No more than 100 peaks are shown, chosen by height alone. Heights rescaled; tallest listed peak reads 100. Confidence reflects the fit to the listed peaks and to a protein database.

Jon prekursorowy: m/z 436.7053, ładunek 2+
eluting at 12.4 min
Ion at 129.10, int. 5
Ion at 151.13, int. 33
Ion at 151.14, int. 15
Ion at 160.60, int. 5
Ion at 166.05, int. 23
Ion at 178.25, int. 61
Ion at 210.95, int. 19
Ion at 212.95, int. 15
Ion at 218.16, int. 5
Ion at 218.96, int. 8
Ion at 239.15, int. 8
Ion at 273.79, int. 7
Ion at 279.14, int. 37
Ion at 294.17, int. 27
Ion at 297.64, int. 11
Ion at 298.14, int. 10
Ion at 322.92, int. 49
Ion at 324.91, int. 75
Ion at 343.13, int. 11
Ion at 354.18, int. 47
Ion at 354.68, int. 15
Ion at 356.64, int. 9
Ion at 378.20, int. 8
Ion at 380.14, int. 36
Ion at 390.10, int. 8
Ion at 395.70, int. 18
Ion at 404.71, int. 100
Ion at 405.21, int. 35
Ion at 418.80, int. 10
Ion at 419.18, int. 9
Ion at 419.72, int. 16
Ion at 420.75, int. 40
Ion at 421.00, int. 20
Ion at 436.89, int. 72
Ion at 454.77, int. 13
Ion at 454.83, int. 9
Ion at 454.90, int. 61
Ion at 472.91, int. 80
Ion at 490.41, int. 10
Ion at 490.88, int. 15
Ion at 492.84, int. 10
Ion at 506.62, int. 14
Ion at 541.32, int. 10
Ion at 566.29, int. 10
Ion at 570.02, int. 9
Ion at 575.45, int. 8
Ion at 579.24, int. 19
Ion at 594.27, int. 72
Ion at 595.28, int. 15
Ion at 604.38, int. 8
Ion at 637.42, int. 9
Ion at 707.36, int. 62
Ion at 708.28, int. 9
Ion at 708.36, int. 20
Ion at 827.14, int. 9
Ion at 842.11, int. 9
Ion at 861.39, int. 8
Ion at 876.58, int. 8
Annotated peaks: y1 = 166.05; y2 = 279.14; y6 = 579.24; b2 = 294.17; b6 = 594.27; b6(2+) = 297.64; b7 = 707.36; b7(2+) = 354.18; parent-CH4SO(2+) = 404.71; b7(2+) 13C = 354.68; parent-CH4SO(2+) 13C = 405.21; b6 13C = 595.28; b7 13C = 708.36
Candidates, best first: {"HRAGGDLM[Oxidation]": "90%"}
Modifications: oxidation on M8; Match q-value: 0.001; From protein: Diacylglycerol kinase zeta (DGKZ, Q13574); Stretches of unproven order: H1-R2, A3-D6

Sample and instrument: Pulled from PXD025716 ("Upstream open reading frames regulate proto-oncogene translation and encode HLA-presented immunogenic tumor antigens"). Species: Homo sapiens. Experimental condition: material: CD34-enriched hematopoietic progenitor cells from mobilized blood; clinical group: benign (no hematological malignancy); extract: HLA class I peptides (W6/32 immunoaffinity); method: nano-LC-MS/MS, Orbitrap Fusion Lumos, CID, positive. No enzymatic digestion preceded the measurement of these peptides. Fragmentation was carried out by CID.